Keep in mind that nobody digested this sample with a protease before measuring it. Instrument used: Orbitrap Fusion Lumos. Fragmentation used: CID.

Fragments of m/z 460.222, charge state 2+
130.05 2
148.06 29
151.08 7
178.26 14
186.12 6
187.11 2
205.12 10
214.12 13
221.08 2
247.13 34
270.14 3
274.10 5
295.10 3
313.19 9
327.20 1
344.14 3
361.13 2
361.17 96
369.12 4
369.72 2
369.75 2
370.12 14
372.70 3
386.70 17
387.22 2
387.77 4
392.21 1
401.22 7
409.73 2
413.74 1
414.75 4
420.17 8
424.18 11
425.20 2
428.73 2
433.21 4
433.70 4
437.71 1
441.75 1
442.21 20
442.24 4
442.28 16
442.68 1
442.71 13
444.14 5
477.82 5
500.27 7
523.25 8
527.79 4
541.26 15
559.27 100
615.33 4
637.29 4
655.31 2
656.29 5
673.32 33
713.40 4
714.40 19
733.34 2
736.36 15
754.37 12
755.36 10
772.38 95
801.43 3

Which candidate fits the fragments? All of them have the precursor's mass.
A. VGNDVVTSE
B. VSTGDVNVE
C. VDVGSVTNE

Candidate B: VSTGDVNVE. Matches among the b and y ions: 2 for A, 8 for B and 2 for C.

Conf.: high, 95%
Annotation:
mz,ion
559.27,b6
361.17,y3
772.38,b8
247.13,y2
673.32,b7
148.06,y1
541.26,b6-H2O
214.12,VN internal
754.37,b8-H2O
755.36,b8-NH3
313.19,VNV internal
186.12,VN-CO internal
274.10,TGD internal
656.29,b7-NH3
344.14,y3-NH3
270.14,b3-H2O
187.11,b2
655.31,b7-H2O
733.34,y7
130.05,y1-H2O
361.13,STGD internal